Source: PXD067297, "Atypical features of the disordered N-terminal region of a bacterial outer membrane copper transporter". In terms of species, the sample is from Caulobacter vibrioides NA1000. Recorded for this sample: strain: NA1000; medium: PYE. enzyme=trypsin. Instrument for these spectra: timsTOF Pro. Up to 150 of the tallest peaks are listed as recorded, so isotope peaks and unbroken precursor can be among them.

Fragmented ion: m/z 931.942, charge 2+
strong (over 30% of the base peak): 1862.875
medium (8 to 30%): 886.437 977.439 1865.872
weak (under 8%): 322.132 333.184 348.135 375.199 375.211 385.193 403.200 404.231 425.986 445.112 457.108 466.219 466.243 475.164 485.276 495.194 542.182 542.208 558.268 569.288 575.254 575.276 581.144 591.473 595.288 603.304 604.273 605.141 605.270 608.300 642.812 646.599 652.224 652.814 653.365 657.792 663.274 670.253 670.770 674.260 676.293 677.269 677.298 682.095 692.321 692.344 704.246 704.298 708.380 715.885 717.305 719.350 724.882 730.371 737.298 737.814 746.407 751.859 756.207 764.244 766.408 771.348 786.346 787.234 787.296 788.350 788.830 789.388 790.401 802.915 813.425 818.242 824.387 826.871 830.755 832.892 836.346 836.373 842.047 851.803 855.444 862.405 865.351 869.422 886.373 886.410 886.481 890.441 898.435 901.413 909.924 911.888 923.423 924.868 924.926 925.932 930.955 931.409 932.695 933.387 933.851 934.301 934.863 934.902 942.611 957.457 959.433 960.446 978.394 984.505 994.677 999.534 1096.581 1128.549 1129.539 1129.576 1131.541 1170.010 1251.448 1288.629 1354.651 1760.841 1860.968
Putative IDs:
- TPGFTAC(cam)ELPPPEFGSR (confidence 0.90)
PTMs: carbamidomethylation on C7; Bonds covered: 10 of 16; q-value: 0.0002; Source protein: Uncharacterized protein (CCNA_00076, A0A0H3C5W4); Position in protein: 84-100; Organism: Caulobacter vibrioides; Measured neutral mass: 1861.869 Da; Residues the ladder does not order: T1-P2, G3-F4, T5-A6, F14-R17
Peak identities:
385.193  b4-H2O+
403.200  b4+
466.243  y4+
575.276  b6+
595.288  y5+
692.344  y6+
717.305  b7-H2O+
789.388  y7+
824.387  y15-NH3++
832.892  y15++
869.422  y8-NH3+
886.437  y8+
923.423  parent-NH3++
959.433  b9-H2O+
977.439  b9+
999.534  y9+
1128.549  y10+
1862.875  parent+